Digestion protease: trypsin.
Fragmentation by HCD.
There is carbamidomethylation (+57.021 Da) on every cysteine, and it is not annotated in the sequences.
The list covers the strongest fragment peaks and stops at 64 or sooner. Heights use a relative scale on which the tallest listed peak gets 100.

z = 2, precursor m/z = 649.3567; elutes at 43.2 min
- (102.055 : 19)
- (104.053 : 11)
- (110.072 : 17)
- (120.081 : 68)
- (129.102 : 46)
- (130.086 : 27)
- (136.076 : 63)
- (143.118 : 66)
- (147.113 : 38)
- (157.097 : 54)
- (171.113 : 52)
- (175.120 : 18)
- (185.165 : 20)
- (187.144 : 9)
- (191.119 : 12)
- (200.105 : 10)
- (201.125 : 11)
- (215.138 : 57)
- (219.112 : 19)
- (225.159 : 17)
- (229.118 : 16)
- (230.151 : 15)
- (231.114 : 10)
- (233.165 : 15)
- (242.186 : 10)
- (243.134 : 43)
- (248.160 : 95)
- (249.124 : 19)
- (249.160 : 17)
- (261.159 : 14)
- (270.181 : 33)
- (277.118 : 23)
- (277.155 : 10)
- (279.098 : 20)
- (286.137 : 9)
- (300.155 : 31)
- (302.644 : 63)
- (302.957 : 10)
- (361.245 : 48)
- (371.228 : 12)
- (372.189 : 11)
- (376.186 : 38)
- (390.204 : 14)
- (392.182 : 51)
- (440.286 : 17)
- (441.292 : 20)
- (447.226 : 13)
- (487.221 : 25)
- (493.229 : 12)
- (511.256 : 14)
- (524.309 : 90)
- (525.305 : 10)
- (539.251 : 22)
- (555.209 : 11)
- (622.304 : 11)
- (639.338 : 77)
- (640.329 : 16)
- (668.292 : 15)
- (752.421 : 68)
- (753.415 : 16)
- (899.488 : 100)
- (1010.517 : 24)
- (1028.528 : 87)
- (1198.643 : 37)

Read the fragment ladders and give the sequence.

The neutral mass of the precursor (m/z 649.3567, 2+) is 1296.699 Da.

Starting from water plus a proton (19.018), the y series reads from the C-terminus:
y1 147.113: +128.095 = K
y2 248.160: +101.047 = T
y3 361.245: +113.085 = L/I
y4 524.309: +163.064 = Y
y5 639.338: +115.029 = D
y6 752.421: +113.083 = L/I
y7 899.488: +147.067 = F
y8 1028.528: +129.040 = E
y10 1198.643: +170.115 = a gap that could be A + V, or G + L/I
Subtracting the last y ion from MH+: 99.06 = V

Series: b; read from: N-terminus; start: a proton (1.007):
b? 157.097: +156.090 = a gap that could be R, or G + V
b? 270.181: +113.084 = L/I

Between the cleavages of b 157.097 and y 1198.643, by the precursor mass: 57.03 = G

The spectrum matches VGIEFIDYLTK, whose calculated mass is 1296.697 Da. These steps cannot tell L from I.

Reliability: 99%
Explained peaks:
y1	147.113
y2	248.160
y3	361.245
y4	524.309
y5	639.338
y6	752.421
y7	899.488
y8	1028.528
y10	1198.643
b2	157.097
b3	270.181
y1-NH3	130.086
y2-H2O	230.151
y5-NH3	622.304
y8-H2O	1010.517
a2	129.102
a3	242.186
int(GI-CO)	143.118
int(GI)	171.113
int(LT-CO)	187.144
int(ID-CO)	201.125
int(LT)	215.138
int(ID)	229.118
int(FI-CO)	233.165
int(IE)	243.134
int(EF-CO)	249.124
int(YL-CO)	249.160
int(FI)	261.159
int(EF)	277.118
int(YL)	277.155
int(DY)	279.098
int(GIE)	300.155
int(IEF-H2O)	372.189
int(FID)	376.186
int(IEF)	390.204
int(IDY)	392.182
int(GIEF)	447.226
int(DYLT)	493.229
int(FIDY)	539.251
imm(E)	102.055
imm(F)	120.081
imm(Y)	136.076